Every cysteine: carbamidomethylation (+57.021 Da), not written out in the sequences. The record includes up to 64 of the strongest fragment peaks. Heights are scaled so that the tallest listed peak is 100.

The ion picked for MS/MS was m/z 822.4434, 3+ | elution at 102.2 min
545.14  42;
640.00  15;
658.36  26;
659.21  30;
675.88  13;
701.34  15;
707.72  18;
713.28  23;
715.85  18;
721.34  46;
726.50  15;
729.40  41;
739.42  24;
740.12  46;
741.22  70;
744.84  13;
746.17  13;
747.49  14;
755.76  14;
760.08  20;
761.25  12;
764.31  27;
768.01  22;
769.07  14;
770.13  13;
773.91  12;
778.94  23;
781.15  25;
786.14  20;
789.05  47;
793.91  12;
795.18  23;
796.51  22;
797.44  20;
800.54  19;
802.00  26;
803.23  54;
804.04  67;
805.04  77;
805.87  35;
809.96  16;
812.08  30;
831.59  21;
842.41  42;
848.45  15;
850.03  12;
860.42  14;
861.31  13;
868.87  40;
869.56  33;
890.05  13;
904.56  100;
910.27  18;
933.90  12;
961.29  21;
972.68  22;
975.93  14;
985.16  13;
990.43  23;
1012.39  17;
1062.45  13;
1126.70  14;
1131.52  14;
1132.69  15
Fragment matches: 545.14: y5+ | 658.36: y6+ | 729.40: y7+ | 842.41: y8+ | 809.96: y16++ | 1012.39: y20++ | 726.50: b14++ | 868.87: b17++ | 961.29: b19++ | 1131.52: b22++ | 904.56: b9+ or b18++
Rank 1: TIEVGVFTGYSLLATALALPEDGK
Est. probability: 90%
Other candidates: n/a
Molecular formula: C113H181N25O36
Precursor mass error: -0.7 ppm
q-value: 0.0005
Measured neutral mass: 2464.308 Da
Residues whose order the peaks leave open: T1-V4, G5-T8, G9-A14, T15-A16, P20-D22, G23-K24

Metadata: Peptides were generated by digestion with trypsin. Which fragmentation method? CID. Fragment m/z values are accurate only to about 0.5.